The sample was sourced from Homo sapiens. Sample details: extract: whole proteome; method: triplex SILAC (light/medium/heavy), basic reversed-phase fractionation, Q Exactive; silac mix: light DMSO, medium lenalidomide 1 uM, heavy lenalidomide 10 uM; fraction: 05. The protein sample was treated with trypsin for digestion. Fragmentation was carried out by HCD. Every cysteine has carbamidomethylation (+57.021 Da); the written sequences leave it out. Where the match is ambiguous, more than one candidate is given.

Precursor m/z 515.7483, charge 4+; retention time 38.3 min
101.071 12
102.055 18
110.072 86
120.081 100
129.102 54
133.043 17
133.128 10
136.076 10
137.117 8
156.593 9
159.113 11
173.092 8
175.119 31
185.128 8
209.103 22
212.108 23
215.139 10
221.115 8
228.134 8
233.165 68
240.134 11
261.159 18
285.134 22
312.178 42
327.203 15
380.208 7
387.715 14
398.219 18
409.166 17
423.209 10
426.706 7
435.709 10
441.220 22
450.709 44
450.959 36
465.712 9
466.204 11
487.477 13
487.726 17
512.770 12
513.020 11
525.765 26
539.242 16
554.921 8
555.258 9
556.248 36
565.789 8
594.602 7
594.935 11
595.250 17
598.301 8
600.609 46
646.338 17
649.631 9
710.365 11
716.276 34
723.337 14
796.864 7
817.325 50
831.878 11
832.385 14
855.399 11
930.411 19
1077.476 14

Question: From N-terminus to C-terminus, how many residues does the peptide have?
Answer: Number of residues: 16.

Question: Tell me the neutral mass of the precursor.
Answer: Multiplying (m/z − 1.00728) by 4 gives a neutral mass of 2058.964 Da.

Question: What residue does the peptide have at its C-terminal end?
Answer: Arginine, written R.

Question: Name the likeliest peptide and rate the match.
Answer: LFHAEQEKFLTCDEHR - confident, 99%

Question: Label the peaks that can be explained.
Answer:
m/z 175.119: y_1 +R
m/z 312.178: y_2 +H
m/z 156.593: y_2++
m/z 441.220: y_3 +E
m/z 221.115: y_3++
m/z 556.248: y_4 +D
m/z 716.276: y_5 +C
m/z 817.325: y_6 +T
m/z 409.166: y_6++
m/z 930.411: y_7 +L
m/z 465.712: y_7++
m/z 1077.476: y_8 +F
m/z 539.242: y_8++
m/z 831.878: y_13++
m/z 554.921: y_13+++
m/z 600.609: y_14+++ +H
m/z 450.709: y_14++++
m/z 649.631: y_15+++ +F
m/z 487.477: y_15++++
m/z 261.159: b_2 +LF
m/z 398.219: b_3 +H
m/z 598.301: b_5 +AE
m/z 855.399: b_7 +QE
m/z 565.789: b_9++ +KF
m/z 423.209: y_3-H2O
m/z 212.108: y_3-H2O++
m/z 380.208: b_3-H2O
m/z 233.165: a_2
m/z 209.103: internal HA
m/z 215.139: internal LT
m/z 285.134: internal FH
m/z 466.204: internal HAEQ
m/z 101.071: immonium Q
m/z 102.055: immonium E
m/z 110.072: immonium H
m/z 120.081: immonium F
m/z 133.043: immonium C(cam)
m/z 450.959: y_14++++ isotope
m/z 487.726: y_15++++ isotope
m/z 555.258: y_13+++ isotope
m/z 832.385: y_13++ isotope